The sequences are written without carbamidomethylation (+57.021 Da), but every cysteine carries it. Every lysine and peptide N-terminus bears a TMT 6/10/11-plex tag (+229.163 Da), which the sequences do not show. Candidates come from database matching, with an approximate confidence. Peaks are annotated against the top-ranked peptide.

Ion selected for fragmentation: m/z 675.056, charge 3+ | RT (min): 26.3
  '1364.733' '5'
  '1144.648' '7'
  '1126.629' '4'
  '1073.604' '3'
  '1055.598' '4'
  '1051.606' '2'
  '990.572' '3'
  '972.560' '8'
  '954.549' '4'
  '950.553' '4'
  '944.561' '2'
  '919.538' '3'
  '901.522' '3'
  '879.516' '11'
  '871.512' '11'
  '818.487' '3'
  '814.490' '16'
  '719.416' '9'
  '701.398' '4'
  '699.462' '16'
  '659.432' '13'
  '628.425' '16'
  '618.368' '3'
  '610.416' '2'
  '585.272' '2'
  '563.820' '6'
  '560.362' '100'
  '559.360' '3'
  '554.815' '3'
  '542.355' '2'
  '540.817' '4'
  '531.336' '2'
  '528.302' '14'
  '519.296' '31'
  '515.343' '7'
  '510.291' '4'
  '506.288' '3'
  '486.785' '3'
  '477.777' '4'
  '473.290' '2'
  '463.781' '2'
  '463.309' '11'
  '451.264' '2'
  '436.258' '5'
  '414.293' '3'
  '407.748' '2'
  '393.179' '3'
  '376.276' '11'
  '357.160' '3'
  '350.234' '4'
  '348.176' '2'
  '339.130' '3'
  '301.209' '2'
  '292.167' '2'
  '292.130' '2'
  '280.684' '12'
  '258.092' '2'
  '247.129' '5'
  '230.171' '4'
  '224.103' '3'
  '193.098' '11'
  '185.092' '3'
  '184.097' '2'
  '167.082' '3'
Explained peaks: nothing assigned
Proposed sequence: not identified
Observed mass: 2022.146 Da

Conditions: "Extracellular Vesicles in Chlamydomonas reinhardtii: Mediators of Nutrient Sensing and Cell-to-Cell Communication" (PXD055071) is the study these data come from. The sample under study is from Chlamydomonas reinhardtii. Conditions of this sample: material: extracellular vesicles from culture medium. Peptides were produced with trypsin as the protease. Instrument: Orbitrap Fusion; fragmentation: HCD.